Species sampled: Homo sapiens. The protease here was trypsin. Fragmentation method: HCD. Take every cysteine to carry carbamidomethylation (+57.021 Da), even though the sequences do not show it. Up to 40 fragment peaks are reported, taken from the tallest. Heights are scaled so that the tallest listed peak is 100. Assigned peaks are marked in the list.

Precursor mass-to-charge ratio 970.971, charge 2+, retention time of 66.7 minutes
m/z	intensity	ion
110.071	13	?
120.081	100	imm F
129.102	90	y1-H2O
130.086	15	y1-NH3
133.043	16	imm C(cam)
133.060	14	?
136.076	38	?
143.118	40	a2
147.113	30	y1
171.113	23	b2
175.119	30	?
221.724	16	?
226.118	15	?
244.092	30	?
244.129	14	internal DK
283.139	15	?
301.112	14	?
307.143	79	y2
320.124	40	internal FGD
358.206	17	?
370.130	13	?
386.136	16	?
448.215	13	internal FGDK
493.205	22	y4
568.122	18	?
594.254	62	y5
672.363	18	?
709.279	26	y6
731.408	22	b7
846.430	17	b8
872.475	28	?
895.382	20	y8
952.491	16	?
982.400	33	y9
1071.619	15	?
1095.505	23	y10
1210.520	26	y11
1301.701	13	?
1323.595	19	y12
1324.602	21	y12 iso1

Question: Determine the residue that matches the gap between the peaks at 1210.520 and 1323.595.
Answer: The difference is 113.075, which corresponds to leucine or isoleucine (L/I), residue mass 113.084.

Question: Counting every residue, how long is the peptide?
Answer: 18 residues in total.

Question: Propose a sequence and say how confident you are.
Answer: {"GIFGDKLDLSSVDTGECK": "99%"}

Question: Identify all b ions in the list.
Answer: b2, b7 and b8.

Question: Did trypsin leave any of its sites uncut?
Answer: Uncut after K6; total 1.

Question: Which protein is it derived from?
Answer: 1-phosphatidylinositol 4,5-bisphosphate phosphodiesterase eta-1 (PLCH1, Q4KWH8), residues 410 to 427.

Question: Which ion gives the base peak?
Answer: You are looking at imm F at m/z 120.081, which corresponds to the immonium ion of phenylalanine.